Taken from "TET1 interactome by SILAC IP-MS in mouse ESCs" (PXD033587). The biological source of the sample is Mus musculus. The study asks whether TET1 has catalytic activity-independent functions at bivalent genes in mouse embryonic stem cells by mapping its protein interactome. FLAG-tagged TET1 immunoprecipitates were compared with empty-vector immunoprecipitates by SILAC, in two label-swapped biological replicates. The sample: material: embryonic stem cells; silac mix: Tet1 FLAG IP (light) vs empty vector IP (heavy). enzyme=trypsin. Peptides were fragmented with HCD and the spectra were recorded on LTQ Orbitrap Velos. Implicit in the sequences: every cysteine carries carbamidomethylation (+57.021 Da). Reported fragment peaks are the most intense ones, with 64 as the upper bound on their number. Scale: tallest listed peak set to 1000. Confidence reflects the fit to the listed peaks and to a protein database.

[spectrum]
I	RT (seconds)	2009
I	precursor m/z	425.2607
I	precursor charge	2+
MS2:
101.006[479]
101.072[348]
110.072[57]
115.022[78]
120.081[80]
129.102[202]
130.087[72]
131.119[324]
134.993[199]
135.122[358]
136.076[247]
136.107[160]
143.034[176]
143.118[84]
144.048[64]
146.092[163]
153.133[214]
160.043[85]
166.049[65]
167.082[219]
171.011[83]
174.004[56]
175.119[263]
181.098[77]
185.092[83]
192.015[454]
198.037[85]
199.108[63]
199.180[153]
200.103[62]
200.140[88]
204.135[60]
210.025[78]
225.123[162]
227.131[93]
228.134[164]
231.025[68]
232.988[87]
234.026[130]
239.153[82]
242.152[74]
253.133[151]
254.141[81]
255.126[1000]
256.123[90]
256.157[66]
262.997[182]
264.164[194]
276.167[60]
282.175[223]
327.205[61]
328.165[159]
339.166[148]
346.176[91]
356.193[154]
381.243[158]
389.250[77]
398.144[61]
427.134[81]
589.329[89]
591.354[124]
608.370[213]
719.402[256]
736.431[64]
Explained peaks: y1 +K(+6) 153.133; y2 +E 282.175; y3 +V 381.243; y5 +NL 608.370; y6 +Q 736.431; b2 +LQ 242.152; b3 +N 356.193; y1-H2O 135.122; y1-NH3 136.107; y2-H2O 264.164; y4-NH3 2+ 239.153; y6-NH3 719.402; b2-NH3 225.123; b3-NH3 339.166; internal NLV 327.205; Q immonium 101.072
Top hit: LQNLVEK(+6)
Certainty: secure
Modified residues: a heavy SILAC label on K7
Elemental formula: C31[13C]6H66N10O12
Calculated monoisotopic mass: 848.5063 Da
Precursor error: +0.6 ppm
Bonds covered: 6 of 6
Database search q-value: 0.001
Protein match: TATA-box binding protein associated factor 4 (Taf4, E9QAP7)
Taxon: Mus musculus